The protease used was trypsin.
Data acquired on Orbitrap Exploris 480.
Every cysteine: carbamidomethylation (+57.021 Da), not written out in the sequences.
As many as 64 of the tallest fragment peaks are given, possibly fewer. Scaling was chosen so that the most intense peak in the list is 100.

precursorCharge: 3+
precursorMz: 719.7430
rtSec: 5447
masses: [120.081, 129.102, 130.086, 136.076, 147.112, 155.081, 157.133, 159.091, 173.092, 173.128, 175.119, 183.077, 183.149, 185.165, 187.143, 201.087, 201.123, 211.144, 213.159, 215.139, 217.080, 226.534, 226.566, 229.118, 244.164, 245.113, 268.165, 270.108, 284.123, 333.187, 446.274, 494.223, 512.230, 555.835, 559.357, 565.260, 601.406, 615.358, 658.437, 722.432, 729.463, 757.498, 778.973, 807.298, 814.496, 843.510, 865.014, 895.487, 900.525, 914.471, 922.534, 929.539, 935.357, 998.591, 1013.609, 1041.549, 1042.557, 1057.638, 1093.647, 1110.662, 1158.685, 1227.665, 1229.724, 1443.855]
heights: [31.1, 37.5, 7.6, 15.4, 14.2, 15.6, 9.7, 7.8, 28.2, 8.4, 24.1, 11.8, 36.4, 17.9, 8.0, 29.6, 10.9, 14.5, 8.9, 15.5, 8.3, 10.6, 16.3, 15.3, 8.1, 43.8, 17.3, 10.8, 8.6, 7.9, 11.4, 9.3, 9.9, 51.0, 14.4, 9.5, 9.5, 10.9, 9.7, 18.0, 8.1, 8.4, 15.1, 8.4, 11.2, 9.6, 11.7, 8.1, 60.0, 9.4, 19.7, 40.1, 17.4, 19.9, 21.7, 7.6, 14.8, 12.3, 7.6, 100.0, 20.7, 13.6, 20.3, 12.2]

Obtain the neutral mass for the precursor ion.
2156.207 Da; that is (m/z − 1.00728) times 3.

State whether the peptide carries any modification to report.
No.

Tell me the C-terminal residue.
Arginine [R].

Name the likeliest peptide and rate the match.
EAIDTAITLATKGDVVLITGR (very high, 99%)

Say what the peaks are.
| m/z | ion |
|---|---|
| 173.092 | a2 |
| 175.119 | y1 |
| 183.077 | b2-H2O |
| 201.087 | b2 |
| 333.187 | y3 |
| 446.274 | y4 |
| 512.230 | b5-H2O |
| 559.357 | y5 |
| 615.358 | y12++ |
| 658.437 | y6 |
| 722.432 | y14++ |
| 757.498 | y7 |
| 778.973 | y15++ |
| 814.496 | y16++ |
| 865.014 | y17++ |
| 922.534 | y18++ |
| 929.539 | y9 |
| 1057.638 | y10 |
| 1158.685 | y11 |
| 1229.724 | y12 |
| 1443.855 | y14 |
Probable co-eluting peptide: ACEM[Oxidation]LADAGIPLGNQTVLLR, 3+, precursor 720.04. Ions: y5 601.406, y6 729.463, b7 807.298, y7 843.510, y8 900.525, b9 935.357, y9 1013.609, y10 1110.662